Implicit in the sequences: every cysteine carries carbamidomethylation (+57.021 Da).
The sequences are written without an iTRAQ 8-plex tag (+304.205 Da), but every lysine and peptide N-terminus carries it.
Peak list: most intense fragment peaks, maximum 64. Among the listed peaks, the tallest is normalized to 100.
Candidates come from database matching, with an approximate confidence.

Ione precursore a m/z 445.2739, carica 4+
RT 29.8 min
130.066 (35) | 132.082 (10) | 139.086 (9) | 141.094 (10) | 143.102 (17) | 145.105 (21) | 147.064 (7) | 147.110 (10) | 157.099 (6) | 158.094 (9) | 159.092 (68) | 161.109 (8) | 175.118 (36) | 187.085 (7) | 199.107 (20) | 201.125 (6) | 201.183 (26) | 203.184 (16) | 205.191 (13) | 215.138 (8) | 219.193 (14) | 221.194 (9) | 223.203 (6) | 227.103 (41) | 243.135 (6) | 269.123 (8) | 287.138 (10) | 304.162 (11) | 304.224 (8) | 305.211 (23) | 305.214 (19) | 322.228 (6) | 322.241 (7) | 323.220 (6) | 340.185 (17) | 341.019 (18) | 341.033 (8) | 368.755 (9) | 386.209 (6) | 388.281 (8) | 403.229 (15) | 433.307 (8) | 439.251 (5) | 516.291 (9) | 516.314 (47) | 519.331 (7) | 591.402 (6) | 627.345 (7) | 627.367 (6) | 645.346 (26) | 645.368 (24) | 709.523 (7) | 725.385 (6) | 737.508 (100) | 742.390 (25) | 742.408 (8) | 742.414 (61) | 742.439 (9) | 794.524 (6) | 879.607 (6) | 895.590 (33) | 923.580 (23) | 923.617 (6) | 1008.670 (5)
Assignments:
y1 +R 175.12
y2 +E 304.16
y3 +V 403.23
y4 +L 516.31
y5 +E 645.35
y6 +P 742.41
b1 +K 737.51
b2 +W 923.58
y1-NH3 158.09
y2-NH3 287.14
y3-NH3 386.21
y5-H2O 627.35
y6-NH3 725.39
a1 709.52
a2 895.59
a3 1008.67
internal PE-CO 199.11
internal EL-CO 215.14
internal PE 227.10
internal EL 243.14
internal LPE 340.19
internal PELV 439.25
Imm-W 159.09
whole tag 305.21
Peptide call: KWLPELVER (0.99)
Monoisotopic mass: 1777.0712 Da
Precursor mass error: -2.6 ppm
Observed mass: 1777.066 Da

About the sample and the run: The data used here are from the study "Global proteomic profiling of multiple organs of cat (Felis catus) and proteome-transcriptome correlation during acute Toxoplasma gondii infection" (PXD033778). This one is from Felis catus. The sample: time: 7 days post-infection. Proteins were proteolysed with trypsin. Spectra from TripleTOF 5600.